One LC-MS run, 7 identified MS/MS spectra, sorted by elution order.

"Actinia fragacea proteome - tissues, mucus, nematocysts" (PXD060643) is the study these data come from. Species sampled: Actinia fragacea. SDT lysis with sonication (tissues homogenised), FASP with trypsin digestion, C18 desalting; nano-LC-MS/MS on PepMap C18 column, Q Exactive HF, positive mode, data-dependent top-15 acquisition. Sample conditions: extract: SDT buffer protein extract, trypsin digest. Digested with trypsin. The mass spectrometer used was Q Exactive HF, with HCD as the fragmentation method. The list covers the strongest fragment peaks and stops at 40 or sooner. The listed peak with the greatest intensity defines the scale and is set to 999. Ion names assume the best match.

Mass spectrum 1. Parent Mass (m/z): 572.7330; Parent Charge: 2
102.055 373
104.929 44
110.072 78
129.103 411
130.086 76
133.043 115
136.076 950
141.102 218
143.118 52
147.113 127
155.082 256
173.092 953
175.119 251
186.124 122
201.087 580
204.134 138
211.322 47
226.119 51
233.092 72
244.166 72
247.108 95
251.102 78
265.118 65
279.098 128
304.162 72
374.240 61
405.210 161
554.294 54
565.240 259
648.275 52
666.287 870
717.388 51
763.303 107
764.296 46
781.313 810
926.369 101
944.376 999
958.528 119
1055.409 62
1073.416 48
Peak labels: y1 +R (175.119), y2 +E (304.162), y3 +T (405.210), y4 +C(+57.02) (565.240), y5 +T (666.287), y6 +D (781.313), y7 +Y (944.376), y8 +E (1073.416), b2 +AE (201.087), y5-H2O (648.275), y6-H2O (763.303), y7-H2O (926.369), y8-H2O (1055.409), a2 (173.092), internal-YD-CO (251.102), internal-YD (279.098), imm. E (102.055), imm. C(cam) (133.043), imm. Y (136.076)
Peptide matches:
  AEYDTC(+57.02)TER, secure, 99%

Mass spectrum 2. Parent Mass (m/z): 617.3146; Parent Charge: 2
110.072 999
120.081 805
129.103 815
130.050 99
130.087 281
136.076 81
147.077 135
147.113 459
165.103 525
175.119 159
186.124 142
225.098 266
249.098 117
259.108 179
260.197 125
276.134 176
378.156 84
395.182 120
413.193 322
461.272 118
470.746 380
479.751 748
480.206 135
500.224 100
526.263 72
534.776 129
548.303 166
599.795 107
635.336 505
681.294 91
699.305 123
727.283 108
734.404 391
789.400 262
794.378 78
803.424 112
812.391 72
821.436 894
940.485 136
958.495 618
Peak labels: y1 +K (147.113), y2 +L (260.197), y5 +GGS (461.272), y6 +S (548.303), y7 +S (635.336), y8 +V (734.404), y9 +S (821.436), y10 +H (958.495), y10++ (479.751), b2 +FQ (276.134), b3 +H (413.193), b4 +S (500.224), y1-H2O (129.103), y1-NH3 (130.087), y9-H2O (803.424), y10-H2O (940.485), y10-H2O++ (470.746), y11-H2O++ (534.776), b2-NH3 (259.108), b3-H2O (395.182), internal-HS (225.098), imm. H (110.072), imm. F (120.081)
Peptide matches:
  FQHSVSSGGSLK, secure, 99%

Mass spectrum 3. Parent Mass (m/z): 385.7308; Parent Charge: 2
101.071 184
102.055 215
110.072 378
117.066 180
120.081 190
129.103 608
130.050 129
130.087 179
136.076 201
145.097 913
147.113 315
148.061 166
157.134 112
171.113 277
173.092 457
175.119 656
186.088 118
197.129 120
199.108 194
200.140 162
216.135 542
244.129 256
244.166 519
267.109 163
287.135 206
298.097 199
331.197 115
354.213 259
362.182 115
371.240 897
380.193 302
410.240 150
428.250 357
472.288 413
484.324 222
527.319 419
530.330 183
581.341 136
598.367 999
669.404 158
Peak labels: y1 +R (175.119), y3 +PV (371.240), y4 +I (484.324), y5 +N (598.367), y6 +A (669.404), b2 +TA (173.092), b3 +N (287.135), y3-NH3 (354.213), y5-NH3 (581.341), a2 (145.097)
Peptide matches:
  TANIPVR, secure, 99%

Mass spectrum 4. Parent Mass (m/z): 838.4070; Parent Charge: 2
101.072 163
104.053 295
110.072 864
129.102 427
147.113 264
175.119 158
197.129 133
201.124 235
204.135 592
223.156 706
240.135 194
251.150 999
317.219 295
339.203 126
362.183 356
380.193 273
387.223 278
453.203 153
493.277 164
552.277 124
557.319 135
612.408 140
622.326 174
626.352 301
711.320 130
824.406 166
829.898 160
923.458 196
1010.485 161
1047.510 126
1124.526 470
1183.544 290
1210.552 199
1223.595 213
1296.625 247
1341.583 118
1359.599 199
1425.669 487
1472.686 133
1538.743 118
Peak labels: y1 +K (147.113), y2 +G (204.135), y3 +I (317.219), y6 +SSM (622.326), y11 (1183.544), y12 +L (1296.625), y13 +E (1425.669), y14 +L (1538.743), b2 +HL (251.150), b3 +E (380.193), b4 +L (493.277), b8 (923.458), b12 (1359.599), b13 +I (1472.686), y1-H2O (129.102), b3-H2O (362.183), b11-H2O (1210.552), b12-H2O (1341.583), a2 (223.156), parent-NH3++ (829.898), internal-LS (201.124), imm. Q (101.072), imm. M (104.053), imm. H (110.072)
Peptide matches:
  HLELSNTQMSSMIGK, probable, 90%

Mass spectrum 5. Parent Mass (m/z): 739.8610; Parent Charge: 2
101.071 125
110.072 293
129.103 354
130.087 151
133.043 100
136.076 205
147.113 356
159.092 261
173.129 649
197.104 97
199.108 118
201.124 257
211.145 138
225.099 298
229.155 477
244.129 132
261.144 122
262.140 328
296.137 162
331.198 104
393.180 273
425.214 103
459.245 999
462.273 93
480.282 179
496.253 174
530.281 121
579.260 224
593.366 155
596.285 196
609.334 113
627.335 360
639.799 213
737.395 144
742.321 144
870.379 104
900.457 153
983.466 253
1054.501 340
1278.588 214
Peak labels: y1 +K (147.113), y2 +D (262.140), y3 +M (393.180), y4 +W (579.260), y5 +Y (742.321), y6 +Q (870.379), y7 +L (983.466), y8 +A (1054.501), y9++ +H (596.285), y10 +S (1278.588), y10++ (639.799), b2 +TV (201.124), b4 +SH (425.214), b5 +A (496.253), b6 +L (609.334), b7 +Q (737.395), b8 +Y (900.457), y1-H2O (129.103), y1-NH3 (130.087), y2-H2O (244.129), a2 (173.129), internal-SH-CO (197.104), internal-SH (225.099), internal-SHA (296.137), imm. Q (101.071), imm. H (110.072), imm. Y (136.076), imm. W (159.092)
Peptide matches:
  TVSHALQYWMDK, secure, 99%

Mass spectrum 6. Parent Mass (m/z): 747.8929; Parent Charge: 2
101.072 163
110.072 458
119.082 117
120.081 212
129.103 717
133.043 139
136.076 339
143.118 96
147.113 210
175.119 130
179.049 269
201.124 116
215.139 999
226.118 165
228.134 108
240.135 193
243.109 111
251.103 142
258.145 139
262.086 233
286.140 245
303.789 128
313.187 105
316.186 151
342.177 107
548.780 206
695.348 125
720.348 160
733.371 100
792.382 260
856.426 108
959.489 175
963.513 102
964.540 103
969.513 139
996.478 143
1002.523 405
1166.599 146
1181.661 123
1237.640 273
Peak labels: y1 +R (175.119), y8 (964.540), y10 +SD (1166.599), y11 +A (1237.640), b2 +EK (258.145), b2-H2O (240.135), imm. F (120.081)
Peptide matches:
  EKASDFTELIVSR, probable, 90%

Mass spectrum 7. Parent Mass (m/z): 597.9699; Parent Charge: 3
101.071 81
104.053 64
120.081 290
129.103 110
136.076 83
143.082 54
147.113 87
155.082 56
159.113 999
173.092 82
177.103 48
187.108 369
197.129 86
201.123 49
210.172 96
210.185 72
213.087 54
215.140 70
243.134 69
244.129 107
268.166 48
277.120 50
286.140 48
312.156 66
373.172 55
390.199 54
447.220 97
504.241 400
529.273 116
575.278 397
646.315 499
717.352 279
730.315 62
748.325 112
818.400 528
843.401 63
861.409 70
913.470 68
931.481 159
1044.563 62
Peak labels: y1 +K (147.113), y3 +NE (390.199), y4 +G (447.220), y5 +G (504.241), y6 +A (575.278), y7 +A (646.315), y8 +A (717.352), y9 +T (818.400), y10 +L (931.481), y11 +L (1044.563), b2 +SV (187.108), b3 +G (244.129), b8 (748.325), b9 +L (861.409), y1-H2O (129.103), y3-NH3 (373.172), y10-H2O (913.470), b8-H2O (730.315), b9-H2O (843.401), a2 (159.113), internal-AA (143.082), internal-TA-H2O (155.082), internal-TA (173.092), internal-LT-H2O (197.129), internal-LT (215.140), imm. Q (101.071), imm. M (104.053)
Peptide matches:
  SVGSSMAQLLTAAAGGNEK, secure, 99%